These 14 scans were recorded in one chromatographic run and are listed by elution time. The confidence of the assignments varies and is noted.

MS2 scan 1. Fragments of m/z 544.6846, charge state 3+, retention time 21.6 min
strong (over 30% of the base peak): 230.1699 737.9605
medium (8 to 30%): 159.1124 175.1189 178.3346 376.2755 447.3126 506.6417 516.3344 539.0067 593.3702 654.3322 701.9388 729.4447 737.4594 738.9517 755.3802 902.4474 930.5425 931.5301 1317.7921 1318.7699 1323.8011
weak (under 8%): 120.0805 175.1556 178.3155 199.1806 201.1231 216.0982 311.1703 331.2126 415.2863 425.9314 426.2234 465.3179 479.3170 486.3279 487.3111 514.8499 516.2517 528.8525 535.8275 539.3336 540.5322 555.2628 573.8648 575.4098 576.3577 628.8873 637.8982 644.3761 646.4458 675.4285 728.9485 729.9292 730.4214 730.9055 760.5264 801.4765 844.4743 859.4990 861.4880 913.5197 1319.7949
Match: K[TMT6plex]QNK[TMT6plex]VEAK[TMT6plex]
Estimated confidence: 60%
Could also be: [TMT6plex]-KQNK[TMT6plex]VEAK[TMT6plex] [30%]
The peaks do not settle the modification site.
Labelled peaks, taking the likeliest candidate: intact tag = 230.1699; y1 = 376.2755; prec-NH3^3 = 539.0067; b6^2 = 593.3702; y2 = 447.3126; y3 = 576.3577; y7^2 = 637.8982; y4 = 675.4285; b4^2 = 479.3170; b7^2 = 628.8873; y6^2 = 573.8648; b5^2 = 528.8525; b2 = 486.3279

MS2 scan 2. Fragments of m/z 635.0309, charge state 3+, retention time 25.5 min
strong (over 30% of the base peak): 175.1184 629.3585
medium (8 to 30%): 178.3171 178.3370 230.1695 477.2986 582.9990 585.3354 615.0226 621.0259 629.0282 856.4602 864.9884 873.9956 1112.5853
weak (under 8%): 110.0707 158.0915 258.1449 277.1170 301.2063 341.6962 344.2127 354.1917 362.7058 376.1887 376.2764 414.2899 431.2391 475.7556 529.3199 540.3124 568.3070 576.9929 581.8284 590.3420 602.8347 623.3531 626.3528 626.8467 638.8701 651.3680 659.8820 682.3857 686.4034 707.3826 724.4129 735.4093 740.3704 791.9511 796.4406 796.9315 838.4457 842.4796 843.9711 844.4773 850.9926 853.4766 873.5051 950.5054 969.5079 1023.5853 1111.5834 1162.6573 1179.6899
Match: [TMT6plex]-NSHRPELVRPALER
Estimated confidence: 99%
Labelled peaks: prec-NH3^3 = 629.3585; y1 = 175.1184; b13^2 = 864.9884; intact tag = 230.1695; prec-H2O^3 = 629.0282; y5 = 585.3354; y8^2 = 477.2986; b13-NH3^2 = 856.4602; b11-NH3^2 = 735.4093; b4^2 = 362.7058; b2 = 431.2391; b8 = 1162.6573; y10^2 = 590.3420; b12-NH3^2 = 791.9511; b9^2 = 659.8820; b1 = 344.2127; b6^2 = 475.7556; b4-NH3^2 = 354.1917; b9-NH3^2 = 651.3680; b3 = 568.3070; imm H = 110.0707; y10 = 1179.6899; b4-NH3 = 707.3826; b6 = 950.5054; b4 = 724.4129; y1-NH3 = 158.0915; a3 = 540.3124; b8^2 = 581.8284

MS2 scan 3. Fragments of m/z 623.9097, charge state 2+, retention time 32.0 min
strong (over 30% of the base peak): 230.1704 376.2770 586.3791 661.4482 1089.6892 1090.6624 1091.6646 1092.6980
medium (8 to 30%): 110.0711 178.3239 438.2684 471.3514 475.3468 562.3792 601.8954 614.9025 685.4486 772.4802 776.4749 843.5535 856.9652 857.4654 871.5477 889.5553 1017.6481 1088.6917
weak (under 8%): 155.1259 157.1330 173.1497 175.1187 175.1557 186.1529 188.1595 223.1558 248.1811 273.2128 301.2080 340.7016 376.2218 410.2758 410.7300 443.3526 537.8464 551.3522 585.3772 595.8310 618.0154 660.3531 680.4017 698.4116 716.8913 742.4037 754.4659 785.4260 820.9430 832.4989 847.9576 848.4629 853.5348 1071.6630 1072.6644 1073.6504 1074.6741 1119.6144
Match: [TMT6plex]-KLDVSVK[TMT6plex]
Estimated confidence: 75%
Could also be: K[TMT6plex]LDVSVK[TMT6plex] [15%]
The peaks do not settle the modification site.
Labelled peaks, taking the likeliest candidate: intact tag = 230.1704; b3 = 586.3791; y4 = 661.4482; y1 = 376.2770; b5 = 772.4802; y3 = 562.3792; prec-H2O^2 = 614.9025; y5 = 776.4749; b6 = 871.5477; b4 = 685.4486; y6 = 889.5553; b2 = 471.3514; a6 = 843.5535; y2 = 475.3468; b5-H2O = 754.4659; a2 = 443.3526; b6-H2O = 853.5348

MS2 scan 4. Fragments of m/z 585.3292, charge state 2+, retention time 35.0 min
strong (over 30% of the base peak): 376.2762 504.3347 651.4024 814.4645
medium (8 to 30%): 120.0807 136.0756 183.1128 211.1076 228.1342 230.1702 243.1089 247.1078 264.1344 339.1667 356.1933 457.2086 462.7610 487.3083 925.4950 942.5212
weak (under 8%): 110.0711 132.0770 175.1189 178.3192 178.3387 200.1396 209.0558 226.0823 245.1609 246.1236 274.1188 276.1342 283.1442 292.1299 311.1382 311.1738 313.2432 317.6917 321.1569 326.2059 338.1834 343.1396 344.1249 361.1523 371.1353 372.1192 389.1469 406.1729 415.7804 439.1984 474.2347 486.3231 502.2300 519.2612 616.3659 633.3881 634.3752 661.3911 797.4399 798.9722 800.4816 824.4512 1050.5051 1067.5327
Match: LNQYFQK[TMT6plex]
Estimated confidence: 99%
Labelled peaks: y3 = 651.4024; y2 = 504.3347; y1 = 376.2762; y4 = 814.4645; intact tag = 230.1702; b2 = 228.1342; b3 = 356.1933; y2-NH3 = 487.3083; int NQ = 243.1089; imm F = 120.0807; y5 = 942.5212; y5-NH3 = 925.4950; b3-NH3 = 339.1667; int QY-CO = 264.1344; imm Y = 136.0756; b2-NH3 = 211.1076; y2-H2O = 486.3231; int NQY = 406.1729; int QY = 292.1299; int YF-CO = 283.1442; y3-NH3 = 634.3752; a2 = 200.1396; int FQ = 276.1342; y3-H2O = 633.3881; int QYF = 439.1984; y4-NH3 = 797.4399; b4 = 519.2612; b4-NH3 = 502.2300; int YF = 311.1382; b3-H2O = 338.1834

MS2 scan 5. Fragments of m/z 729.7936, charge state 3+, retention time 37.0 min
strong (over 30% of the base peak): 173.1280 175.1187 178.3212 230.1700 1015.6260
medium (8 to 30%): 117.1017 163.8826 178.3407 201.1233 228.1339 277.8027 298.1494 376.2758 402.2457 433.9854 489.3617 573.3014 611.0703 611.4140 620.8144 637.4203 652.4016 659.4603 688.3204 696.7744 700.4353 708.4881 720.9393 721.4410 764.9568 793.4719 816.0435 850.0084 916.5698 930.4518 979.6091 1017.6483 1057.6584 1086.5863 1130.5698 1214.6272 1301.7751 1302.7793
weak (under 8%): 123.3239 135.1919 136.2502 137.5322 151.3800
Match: VQESLK[TMT6plex]K[TMT6plex]QEGLLK[TMT6plex]
Estimated confidence: 99%
Labelled peaks: intact tag = 230.1700; y1 = 376.2758; y8^2 = 816.0435; y4 = 659.4603; y10^3 = 611.0703; b9^2 = 764.9568; b2 = 228.1339; y12^3 = 696.7744; b10^2 = 793.4719; b8^2 = 700.4353; y7^2 = 637.4203; y2 = 489.3617; b11^2 = 850.0084; y6 = 916.5698

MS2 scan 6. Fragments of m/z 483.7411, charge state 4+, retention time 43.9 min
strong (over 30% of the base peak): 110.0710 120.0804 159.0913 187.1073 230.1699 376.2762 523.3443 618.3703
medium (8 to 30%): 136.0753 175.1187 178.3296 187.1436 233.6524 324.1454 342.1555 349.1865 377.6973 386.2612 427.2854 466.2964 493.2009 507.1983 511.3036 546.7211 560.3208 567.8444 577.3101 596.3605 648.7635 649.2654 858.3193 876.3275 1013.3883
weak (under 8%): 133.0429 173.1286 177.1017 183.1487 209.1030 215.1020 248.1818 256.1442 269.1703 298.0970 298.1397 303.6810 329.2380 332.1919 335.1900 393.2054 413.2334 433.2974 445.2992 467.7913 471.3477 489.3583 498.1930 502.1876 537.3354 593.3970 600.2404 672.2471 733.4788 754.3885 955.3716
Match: GFHC[Carbamidomethyl]ESSAHWPIFK[TMT6plex]
Estimated confidence: 99%
Labelled peaks: y2 = 523.3443; y1 = 376.2762; imm F = 120.0804; imm H = 110.0710; intact tag = 230.1699; imm W = 159.0913; b9^2 = 507.1983; b8 = 876.3275; b8-H2O = 858.3193; b3-H2O = 324.1454; b3 = 342.1555; b9 = 1013.3883; b11^2 M+1 = 649.2654; b11^2 = 648.7635; b9-H2O^2 = 498.1930; a2 = 177.1017; y4 = 733.4788; b10^2 = 600.2404; int HC[Carbamidomethyl] = 298.0970; int AH = 209.1030; imm C(cam) = 133.0429; b4 = 502.1876

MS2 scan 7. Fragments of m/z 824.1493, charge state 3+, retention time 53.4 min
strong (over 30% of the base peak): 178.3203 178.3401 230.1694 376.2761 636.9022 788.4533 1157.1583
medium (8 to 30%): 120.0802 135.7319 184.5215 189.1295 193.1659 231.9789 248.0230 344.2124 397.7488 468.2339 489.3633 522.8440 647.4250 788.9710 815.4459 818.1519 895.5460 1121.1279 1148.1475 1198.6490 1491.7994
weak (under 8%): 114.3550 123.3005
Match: [TMT6plex]-KLSEK[TMT6plex]LDSTDFTGTIK[TMT6plex]
Estimated confidence: 85%
Could also be: K[TMT6plex]LSEK[TMT6plex]LDSTDFTGTIK[TMT6plex] [5%]
The peaks do not settle the modification site.
Labelled peaks, taking the likeliest candidate: intact tag = 230.1694; b10^2 = 788.4533; b7^2 = 636.9022; y1 = 376.2761; y6 = 895.5460; y4 = 647.4250; prec-H2O^3 = 818.1519; y9 = 1198.6490; b5^2 = 522.8440; y2 = 489.3633; b4^2 = 344.2124; imm F = 120.0802

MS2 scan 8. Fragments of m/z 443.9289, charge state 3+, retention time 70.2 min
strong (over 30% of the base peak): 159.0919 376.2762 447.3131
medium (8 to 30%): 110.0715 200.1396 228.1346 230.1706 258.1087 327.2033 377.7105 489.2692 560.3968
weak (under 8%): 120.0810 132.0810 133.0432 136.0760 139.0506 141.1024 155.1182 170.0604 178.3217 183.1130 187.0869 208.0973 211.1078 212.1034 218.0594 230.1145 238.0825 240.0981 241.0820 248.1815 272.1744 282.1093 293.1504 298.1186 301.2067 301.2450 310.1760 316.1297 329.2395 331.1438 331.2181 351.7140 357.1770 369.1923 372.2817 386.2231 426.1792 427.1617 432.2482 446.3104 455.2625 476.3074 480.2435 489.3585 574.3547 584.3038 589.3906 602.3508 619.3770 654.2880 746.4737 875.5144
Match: NLVQEWLAK[TMT6plex]
Estimated confidence: 99%
Labelled peaks: y2 = 447.3131; y1 = 376.2762; imm W = 159.0919; a2 = 200.1396; y3 = 560.3968; intact tag = 230.1706; b2 = 228.1346; b3 = 327.2033; int QE = 258.1087; int VQE = 357.1770; b5 = 584.3038; y4 = 746.4737; int EW-H2O = 298.1186; b2-NH3 = 211.1078; int QE-H2O = 240.0981; y5 = 875.5144; int QE-CO = 230.1145; int EW = 316.1297; b4 = 455.2625; b3-NH3 = 310.1760

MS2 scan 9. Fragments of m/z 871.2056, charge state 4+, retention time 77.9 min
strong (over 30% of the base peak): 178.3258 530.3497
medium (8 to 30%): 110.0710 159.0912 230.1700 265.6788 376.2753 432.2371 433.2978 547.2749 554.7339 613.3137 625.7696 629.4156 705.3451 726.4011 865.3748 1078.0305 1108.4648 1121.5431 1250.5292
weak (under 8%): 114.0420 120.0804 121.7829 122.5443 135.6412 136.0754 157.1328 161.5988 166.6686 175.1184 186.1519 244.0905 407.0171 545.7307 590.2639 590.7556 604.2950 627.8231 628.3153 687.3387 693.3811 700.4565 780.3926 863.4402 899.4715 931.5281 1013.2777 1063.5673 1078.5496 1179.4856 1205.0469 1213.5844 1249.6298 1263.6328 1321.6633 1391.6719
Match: [TMT6plex]-MADGTC[Carbamidomethyl]QDAAIVGYK[TMT6plex]DSPSVWAAVPGK[TMT6plex]
Estimated confidence: 99%
Labelled peaks: y3 = 530.3497; intact tag = 230.1700; y1 = 376.2753; b5 = 705.3451; b10 = 1250.5292; y2 = 433.2978; b16^2 = 1078.0305; imm W = 159.0912; b3 = 547.2749; b8 = 1108.4648; b6 = 865.3748; y3^2 = 265.6788; b17^2 = 1121.5431; y4 = 629.4156; imm Y = 136.0754; y5 = 700.4565; b22^2 = 1391.6719; int QD = 244.0905; b9 = 1179.4856; b4 = 604.2950; b19^2 = 1213.5844; b5-H2O = 687.3387; int GYK[TMT6plex]D = 693.3811

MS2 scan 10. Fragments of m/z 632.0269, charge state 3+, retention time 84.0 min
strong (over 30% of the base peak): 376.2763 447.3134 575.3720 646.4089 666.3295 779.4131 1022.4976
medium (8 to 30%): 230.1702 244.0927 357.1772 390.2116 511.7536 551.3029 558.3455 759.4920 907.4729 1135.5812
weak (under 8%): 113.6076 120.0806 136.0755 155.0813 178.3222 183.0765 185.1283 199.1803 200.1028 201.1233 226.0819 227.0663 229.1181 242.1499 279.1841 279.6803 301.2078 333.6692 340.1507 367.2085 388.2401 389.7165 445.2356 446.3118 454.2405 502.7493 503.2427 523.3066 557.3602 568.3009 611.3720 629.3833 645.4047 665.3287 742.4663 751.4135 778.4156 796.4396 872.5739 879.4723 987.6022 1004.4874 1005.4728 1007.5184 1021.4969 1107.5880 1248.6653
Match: QDK[TMT6plex]AC[Carbamidomethyl]RFLAAQK[TMT6plex]
Estimated confidence: 45%
Could also be: QDK[TMT6plex]AC[Carbamidomethyl]RFLAQAK[TMT6plex] [10%]
The order of two neighbouring residues is in doubt.
Labelled peaks, taking the likeliest candidate: y4 = 646.4089; y3 = 575.3720; y1 = 376.2763; y5 = 759.4920; b2 = 244.0927; b7 = 1135.5812; intact tag = 230.1702; y3-NH3 = 558.3455; y4-NH3 = 629.3833; b2-NH3 = 227.0663; y3-H2O = 557.3602; b8 = 1248.6653; imm F = 120.0806; b2-H2O = 226.0819; a7 = 1107.5880; y5-NH3 = 742.4663; b7^2 = 568.3009

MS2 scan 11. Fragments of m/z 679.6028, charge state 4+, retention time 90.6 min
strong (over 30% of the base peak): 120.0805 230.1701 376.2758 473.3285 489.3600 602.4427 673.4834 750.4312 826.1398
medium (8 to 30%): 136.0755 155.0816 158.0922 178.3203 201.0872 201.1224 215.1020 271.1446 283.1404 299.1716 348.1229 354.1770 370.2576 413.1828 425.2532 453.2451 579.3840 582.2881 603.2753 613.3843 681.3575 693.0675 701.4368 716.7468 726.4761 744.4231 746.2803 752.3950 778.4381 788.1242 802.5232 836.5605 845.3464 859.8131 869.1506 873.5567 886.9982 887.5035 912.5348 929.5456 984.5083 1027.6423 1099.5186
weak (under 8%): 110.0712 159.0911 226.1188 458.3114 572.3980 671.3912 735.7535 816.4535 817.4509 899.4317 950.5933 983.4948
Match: NAIDDGC[Carbamidomethyl]VVPGAGAVEVAM[Oxidation]AEALIK[TMT6plex]
Estimated confidence: 70%
Could also be: NAIDDGC[Carbamidomethyl]VVP[Oxidation]GAGAVEVAMAEALIK[TMT6plex] [20%]
The peaks do not settle the modification site.
Labelled peaks, taking the likeliest candidate: y1 = 376.2758; y2 = 489.3600; intact tag = 230.1701; y3 = 602.4427; y4 = 673.4834; int PGAGA = 354.1770; y6 = 873.5567; b3 = 299.1716; int PGAGAV = 453.2451; y5 = 802.5232; int PGAG = 283.1404; a2 = 158.0922; b8 = 845.3464; b7 = 746.2803; y8-CH4SO = 1027.6423; int M[Oxidation]AE = 348.1229; int PGA = 226.1188

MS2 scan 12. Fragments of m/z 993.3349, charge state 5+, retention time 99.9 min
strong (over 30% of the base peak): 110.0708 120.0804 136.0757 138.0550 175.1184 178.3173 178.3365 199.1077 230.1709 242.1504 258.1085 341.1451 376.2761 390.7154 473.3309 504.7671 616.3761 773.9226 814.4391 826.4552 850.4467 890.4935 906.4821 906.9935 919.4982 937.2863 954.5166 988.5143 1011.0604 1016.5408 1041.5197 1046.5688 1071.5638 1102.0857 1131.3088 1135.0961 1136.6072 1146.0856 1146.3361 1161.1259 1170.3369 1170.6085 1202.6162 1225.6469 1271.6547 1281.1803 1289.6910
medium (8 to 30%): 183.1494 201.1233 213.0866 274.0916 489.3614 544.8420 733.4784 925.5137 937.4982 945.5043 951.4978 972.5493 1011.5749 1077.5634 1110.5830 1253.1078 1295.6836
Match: LLQLK[TMT6plex]SEEM[Oxidation]QTVQQEQLLQETQALQQSFLSEK[TMT6plex]DSLLQR
Estimated confidence: 90%
Labelled peaks: y18^2 = 1161.1259; intact tag = 230.1709; y16^2 = 1046.5688; y19^2 = 1225.6469; y15^2 = 1011.0604; imm F = 120.0804; b12-H2O^2 = 814.4391; y13^2 = 890.4935; y14^2 = 954.5166; y5 = 616.3761; y1 = 175.1184; y20^2 = 1289.6910; y20-NH3^2 = 1281.1803; b16-NH3^2 = 1071.5638; y12^2 = 826.4552; y17-NH3^2 = 1102.0857; b11^2 = 773.9226; b17^2 = 1136.6072; y14-H2O^2 = 945.5043; y7^2 = 544.8420; b14^2 = 951.4978

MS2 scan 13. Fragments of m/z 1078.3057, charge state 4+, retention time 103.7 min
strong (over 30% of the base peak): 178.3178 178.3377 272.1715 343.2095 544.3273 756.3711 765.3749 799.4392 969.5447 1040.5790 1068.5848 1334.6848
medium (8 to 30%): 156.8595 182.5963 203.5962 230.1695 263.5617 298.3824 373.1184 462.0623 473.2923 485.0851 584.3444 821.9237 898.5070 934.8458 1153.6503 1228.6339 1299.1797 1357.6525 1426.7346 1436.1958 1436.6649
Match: DK[TMT6plex]APGQLEC[Carbamidomethyl]ETAIAALNSC[Carbamidomethyl]LRDLDQASLAAVSQQLAPR
Estimated confidence: 90%
Labelled peaks: b3 = 544.3273; y7 = 799.4392; y2 = 272.1715; y10 = 1040.5790; y3 = 343.2095; b12-H2O^2 = 756.3711; b12^2 = 765.3749; y25^2 = 1334.6848; b8 = 1068.5848; y9 = 969.5447; y8 = 898.5070; intact tag = 230.1695; b10 = 1357.6525; y11 = 1153.6503; b24^2 = 1436.1958; y27^2 = 1426.7346; b13^2 = 821.9237; y24^2 = 1299.1797; y5 = 584.3444; b9 = 1228.6339; b2 = 473.2923

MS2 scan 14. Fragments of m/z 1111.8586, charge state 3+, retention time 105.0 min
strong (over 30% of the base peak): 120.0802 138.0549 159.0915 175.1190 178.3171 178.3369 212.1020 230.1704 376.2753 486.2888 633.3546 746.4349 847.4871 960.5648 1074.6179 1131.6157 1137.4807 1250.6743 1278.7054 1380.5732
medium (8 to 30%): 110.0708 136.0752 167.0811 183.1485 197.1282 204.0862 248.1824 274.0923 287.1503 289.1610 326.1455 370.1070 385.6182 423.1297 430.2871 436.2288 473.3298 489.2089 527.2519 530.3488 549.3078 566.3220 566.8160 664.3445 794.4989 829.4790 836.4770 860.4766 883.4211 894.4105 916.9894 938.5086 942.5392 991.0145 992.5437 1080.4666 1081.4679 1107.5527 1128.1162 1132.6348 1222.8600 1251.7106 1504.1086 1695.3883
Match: [TMT6plex]-QQFLTINGFPNNYWGWGGEDDDIFNR at M+1
Estimated confidence: 99%
Labelled peaks: intact tag = 230.1704; b5 = 847.4871; imm F = 120.0802; b9 = 1278.7054; y10 = 1137.4807; y12 = 1380.5732; b4 = 746.4349; int PN = 212.1020; b3 = 633.3546; b8 = 1131.6157; b6 = 960.5648; b2 = 486.2888; imm W = 159.0915; b7 = 1074.6179; y1 = 175.1190; int PNN = 326.1455; imm Y = 136.0752; y5 = 664.3445; y4 = 549.3078; int PNNY = 489.2089; y9 M+1 = 1081.4679; b5-H2O = 829.4790; y7 = 894.4105; y3 = 436.2288; y2 = 289.1610; y9 = 1080.4666

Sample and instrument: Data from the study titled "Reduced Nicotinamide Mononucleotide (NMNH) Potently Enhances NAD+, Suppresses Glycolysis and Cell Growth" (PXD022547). Source organism: Homo sapiens. The protein sample was treated with trypsin for digestion. Mass spectrometer: Orbitrap Fusion Lumos. Fragmentation method: HCD.